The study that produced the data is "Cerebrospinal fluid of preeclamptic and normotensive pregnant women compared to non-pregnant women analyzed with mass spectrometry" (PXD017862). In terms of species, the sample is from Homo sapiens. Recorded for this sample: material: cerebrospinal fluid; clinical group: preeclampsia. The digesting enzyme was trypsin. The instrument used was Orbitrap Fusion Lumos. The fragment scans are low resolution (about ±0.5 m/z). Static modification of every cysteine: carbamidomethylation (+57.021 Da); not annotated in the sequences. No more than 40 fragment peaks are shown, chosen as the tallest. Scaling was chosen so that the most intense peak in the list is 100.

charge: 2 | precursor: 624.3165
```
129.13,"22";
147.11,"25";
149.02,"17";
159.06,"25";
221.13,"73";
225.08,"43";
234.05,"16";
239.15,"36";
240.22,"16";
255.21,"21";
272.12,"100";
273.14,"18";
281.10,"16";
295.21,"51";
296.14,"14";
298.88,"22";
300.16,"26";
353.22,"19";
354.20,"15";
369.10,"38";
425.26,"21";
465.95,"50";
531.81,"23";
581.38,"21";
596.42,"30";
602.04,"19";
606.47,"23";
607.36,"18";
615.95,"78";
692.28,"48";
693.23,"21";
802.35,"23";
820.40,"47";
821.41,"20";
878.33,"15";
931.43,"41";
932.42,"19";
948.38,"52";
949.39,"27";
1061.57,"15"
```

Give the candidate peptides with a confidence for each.
WIQKGEETEK [secure]

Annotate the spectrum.
y1 +K (147.11) | y6 (692.28) | y7 +K (820.40) | y8 +Q (948.38) | y9 +I (1061.57) | b2 +WI (300.16) | y1-H2O (129.13) | y7-H2O (802.35) | y8-NH3 (931.43) | a2 (272.12) | y6 M+1 (693.23) | y7 M+1 (821.41) | y8-NH3 M+1 (932.42) | y8 M+1 (949.39)

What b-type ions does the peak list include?
b2.

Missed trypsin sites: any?
1 left uncut: after K4.